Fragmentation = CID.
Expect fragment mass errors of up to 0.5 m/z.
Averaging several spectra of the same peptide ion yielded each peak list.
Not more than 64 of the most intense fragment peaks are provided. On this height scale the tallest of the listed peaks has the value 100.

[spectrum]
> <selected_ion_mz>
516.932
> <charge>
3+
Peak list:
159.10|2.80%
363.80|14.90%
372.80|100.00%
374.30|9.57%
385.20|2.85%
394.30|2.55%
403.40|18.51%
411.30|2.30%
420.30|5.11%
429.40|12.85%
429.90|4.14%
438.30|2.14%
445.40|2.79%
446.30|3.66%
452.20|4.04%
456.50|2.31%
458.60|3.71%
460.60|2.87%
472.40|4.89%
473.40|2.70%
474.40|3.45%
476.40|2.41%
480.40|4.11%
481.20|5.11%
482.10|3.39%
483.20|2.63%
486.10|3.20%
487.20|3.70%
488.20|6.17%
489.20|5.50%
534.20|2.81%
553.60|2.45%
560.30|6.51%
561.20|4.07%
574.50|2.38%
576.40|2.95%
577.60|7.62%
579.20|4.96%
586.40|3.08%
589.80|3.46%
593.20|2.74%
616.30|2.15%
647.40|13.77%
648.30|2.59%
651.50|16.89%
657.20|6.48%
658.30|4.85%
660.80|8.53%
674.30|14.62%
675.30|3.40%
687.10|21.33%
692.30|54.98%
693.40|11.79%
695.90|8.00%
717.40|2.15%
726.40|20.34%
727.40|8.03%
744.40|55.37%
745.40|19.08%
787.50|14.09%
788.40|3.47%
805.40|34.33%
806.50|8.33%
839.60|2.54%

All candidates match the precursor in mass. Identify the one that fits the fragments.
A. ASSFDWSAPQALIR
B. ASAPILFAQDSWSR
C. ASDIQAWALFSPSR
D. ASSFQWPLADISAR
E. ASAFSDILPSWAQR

Select E (ASAFSDILPSWAQR). Matches (b and y ions) = 5 for A, 4 for B, 6 for C, 7 for D and 14 for E.

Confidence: 99%
Peaks accounted for: y6++ 372.80; y3 374.30; b8++ 403.40; y7++ 429.40; y4 560.30; y5 647.40; y5 isotope 648.30; y11-H2O++ 651.50; y11++ 660.80; b7-H2O 674.30; b7-H2O isotope 675.30; b7 692.30; b7 isotope 693.40; y12++ 695.90; y6-H2O 726.40; y6 744.40; y6 isotope 745.40; b8-H2O 787.50; b8-H2O isotope 788.40; b8 805.40; b8 isotope 806.50